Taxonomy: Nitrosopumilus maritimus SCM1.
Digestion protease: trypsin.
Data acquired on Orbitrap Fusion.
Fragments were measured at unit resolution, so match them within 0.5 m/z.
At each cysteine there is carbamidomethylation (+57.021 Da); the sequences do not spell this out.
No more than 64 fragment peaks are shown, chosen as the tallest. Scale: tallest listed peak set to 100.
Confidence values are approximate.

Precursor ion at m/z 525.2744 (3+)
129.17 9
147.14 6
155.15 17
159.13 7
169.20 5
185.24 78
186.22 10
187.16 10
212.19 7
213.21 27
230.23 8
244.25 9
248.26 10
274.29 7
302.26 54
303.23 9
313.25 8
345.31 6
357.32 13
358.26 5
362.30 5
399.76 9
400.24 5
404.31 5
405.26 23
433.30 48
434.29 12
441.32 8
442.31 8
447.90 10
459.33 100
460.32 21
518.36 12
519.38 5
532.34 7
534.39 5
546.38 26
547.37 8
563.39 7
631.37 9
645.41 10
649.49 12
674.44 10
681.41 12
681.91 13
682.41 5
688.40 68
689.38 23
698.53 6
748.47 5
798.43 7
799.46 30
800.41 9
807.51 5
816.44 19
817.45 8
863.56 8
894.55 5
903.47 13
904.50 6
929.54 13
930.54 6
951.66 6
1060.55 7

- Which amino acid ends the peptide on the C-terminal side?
  K = lysine.

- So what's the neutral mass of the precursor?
  The m/z less the proton mass (1.00728), all multiplied by 3, is 1572.801 Da.

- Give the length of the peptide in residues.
  Number of residues: 15.

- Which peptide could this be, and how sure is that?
  VIPGFMIQGGDPNTK (0.99)

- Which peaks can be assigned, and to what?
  [(129.17, "y1-H2O"), (147.14, "y1"), (185.24, "a2"), (213.21, "b2"), (248.26, "y2"), (362.30, "y3"), (399.76, "y8-H2O^2+"), (441.32, "y4-H2O"), (459.33, "y4"), (460.32, "y4 iso1"), (631.37, "y6"), (645.41, "b6"), (681.41, "y13^2+"), (688.40, "y7"), (689.38, "y7 iso1"), (798.43, "y8-H2O"), (799.46, "y8-NH3"), (800.41, "y8-NH3 iso1"), (816.44, "y8"), (817.45, "y8 iso1"), (929.54, "y9"), (930.54, "y9 iso1"), (1060.55, "y10")]

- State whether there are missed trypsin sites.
  There are none.